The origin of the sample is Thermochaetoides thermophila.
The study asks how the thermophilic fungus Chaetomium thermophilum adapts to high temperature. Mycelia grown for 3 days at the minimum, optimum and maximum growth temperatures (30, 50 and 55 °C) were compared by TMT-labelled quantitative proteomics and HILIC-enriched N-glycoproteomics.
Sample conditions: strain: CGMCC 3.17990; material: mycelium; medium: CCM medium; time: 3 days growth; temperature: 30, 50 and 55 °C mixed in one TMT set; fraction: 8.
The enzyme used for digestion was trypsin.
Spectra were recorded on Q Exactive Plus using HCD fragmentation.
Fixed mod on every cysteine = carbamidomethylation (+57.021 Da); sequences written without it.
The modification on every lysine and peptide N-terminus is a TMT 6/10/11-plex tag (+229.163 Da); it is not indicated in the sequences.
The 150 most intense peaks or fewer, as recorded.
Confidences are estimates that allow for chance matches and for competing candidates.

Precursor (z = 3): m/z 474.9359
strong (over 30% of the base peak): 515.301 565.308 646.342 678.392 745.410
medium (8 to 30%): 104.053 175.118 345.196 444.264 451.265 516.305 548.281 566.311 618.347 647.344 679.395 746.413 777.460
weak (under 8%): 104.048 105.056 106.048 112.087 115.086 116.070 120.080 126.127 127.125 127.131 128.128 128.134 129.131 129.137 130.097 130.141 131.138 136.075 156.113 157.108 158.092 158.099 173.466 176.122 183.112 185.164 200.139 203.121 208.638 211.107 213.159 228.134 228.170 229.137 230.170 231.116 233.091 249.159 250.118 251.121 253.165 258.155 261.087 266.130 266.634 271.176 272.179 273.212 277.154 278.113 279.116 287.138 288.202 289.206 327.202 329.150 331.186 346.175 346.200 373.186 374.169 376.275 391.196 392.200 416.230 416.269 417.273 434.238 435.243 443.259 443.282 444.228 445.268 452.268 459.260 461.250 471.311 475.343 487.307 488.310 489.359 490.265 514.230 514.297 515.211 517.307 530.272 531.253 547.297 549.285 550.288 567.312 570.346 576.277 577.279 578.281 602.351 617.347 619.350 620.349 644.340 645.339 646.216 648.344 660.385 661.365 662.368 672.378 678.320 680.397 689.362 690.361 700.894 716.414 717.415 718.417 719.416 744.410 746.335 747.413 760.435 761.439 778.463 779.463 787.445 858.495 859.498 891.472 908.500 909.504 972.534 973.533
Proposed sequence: DVAMVLNYLR
Estimated confidence: 99%
Mods: only the fixed ones; Molecular formula: C61[13C]4H108N15[15N]O17S; Theoretical neutral mass: 1421.7904 Da; Explained intensity: 93%; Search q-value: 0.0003; Protein match: Small ribosomal subunit protein uS7m (CTHT_0042390, G0SAI3); Protein positions: 161-170; Species: Chaetomium thermophilum; Precursor neutral mass: 1421.786 Da
Identified fragments:
104.053 → imm(M)
105.056 → imm(M) M+1
112.087 → imm(R-NH3)
126.127 → reporter
127.125 → reporter
127.131 → reporter
128.128 → reporter
128.134 → reporter
129.131 → reporter
129.137 → reporter
130.141 → reporter
131.138 → reporter
136.075 → imm(Y)
157.108 → y1-H2O
158.092 → y1-NH3
175.118 → y1
176.122 → y1 M+1
185.164 → internal VL-CO
200.139 → internal LN-CO
203.121 → internal MV-CO
213.159 → internal VL
228.134 → internal LN
229.137 → internal LN M+1
230.170 → whole tag
231.116 → internal MV
249.159 → internal YL-CO
250.118 → internal NY-CO
251.121 → internal NY-CO M+1
271.176 → y2-NH3
272.179 → y2-NH3 M+1
277.154 → internal YL
278.113 → internal NY
279.116 → internal NY M+1
288.202 → y2
289.206 → y2 M+1
327.202 → internal VLN
331.186 → y5-NH3++
345.196 → b1
346.200 → b1 M+1
391.196 → internal LNY
392.200 → internal LNY M+1
416.269 → a2
417.273 → a2 M+1
434.238 → y3-NH3
435.243 → y3-NH3 M+1
444.264 → b2
445.268 → b2 M+1
451.265 → y3
452.268 → y3 M+1
487.307 → a3
488.310 → a3 M+1
490.265 → internal VLNY
515.301 → b3
516.305 → b3 M+1
517.307 → b3 M+2
547.297 → y4-H2O
548.281 → y4-NH3
549.285 → y4-NH3 M+1
550.288 → y4-NH3 M+2
565.308 → y4
566.311 → y4 M+1
567.312 → y4 M+2
618.347 → a4
619.350 → a4 M+1
620.349 → a4 M+2
646.342 → b4
647.344 → b4 M+1
648.344 → b4 M+2
661.365 → y5-NH3
662.368 → y5-NH3 M+1
678.392 → y5
679.395 → y5 M+1
680.397 → y5 M+2
717.415 → a5
718.417 → a5 M+1
719.416 → a5 M+2
745.410 → b5
746.413 → b5 M+1
747.413 → b5 M+2
760.435 → y6-NH3
761.439 → y6-NH3 M+1
777.460 → y6
778.463 → y6 M+1
779.463 → y6 M+2
858.495 → b6
859.498 → b6 M+1
891.472 → y7-NH3
908.500 → y7
909.504 → y7 M+1
972.534 → b7
973.533 → b7 M+1